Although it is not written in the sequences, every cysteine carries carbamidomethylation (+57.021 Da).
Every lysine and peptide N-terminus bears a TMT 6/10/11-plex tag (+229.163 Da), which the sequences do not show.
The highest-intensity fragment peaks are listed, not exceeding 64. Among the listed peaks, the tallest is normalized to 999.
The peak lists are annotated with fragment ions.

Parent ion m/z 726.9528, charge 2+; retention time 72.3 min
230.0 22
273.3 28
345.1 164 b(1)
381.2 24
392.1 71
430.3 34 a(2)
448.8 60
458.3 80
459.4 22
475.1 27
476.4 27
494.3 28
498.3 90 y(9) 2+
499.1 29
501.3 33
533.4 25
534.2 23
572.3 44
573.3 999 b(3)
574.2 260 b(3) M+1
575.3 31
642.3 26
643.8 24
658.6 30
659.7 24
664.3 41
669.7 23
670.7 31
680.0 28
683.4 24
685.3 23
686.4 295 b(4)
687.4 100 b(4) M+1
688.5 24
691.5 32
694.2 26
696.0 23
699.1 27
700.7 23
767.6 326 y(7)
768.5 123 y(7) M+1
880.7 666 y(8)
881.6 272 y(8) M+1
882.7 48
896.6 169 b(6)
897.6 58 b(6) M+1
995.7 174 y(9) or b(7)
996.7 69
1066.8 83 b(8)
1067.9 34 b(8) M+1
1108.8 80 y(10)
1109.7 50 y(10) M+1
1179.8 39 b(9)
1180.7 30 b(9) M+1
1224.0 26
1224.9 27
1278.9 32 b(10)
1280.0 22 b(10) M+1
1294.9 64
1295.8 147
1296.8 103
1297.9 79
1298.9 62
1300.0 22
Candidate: DLDIPLVALVR (99%)
Mods: only the fixed ones
Formula: C64[13C]4H118N15[15N]O18
Matched intensity: 71%
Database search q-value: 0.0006
Protein's organism: Pelagomonas calceolata
Observed mass: 1451.891 Da
Order not fixed by the main ion series: P5-L6, V7-A8

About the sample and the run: The sample originates from Pelagomonas calceolata. Sample conditions: strain: CCMP1756; material: cells; medium: Aquil synthetic seawater; mixed conditions: iron replete, deplete and resupply at high and low light, day and night, plus pooled reference; fraction: 4. The peptides result from digestion with trypsin. Tandem mass spectra were obtained on LTQ Orbitrap Velos by means of CID fragmentation. Fragments were measured at unit resolution, so match them within 0.5 m/z.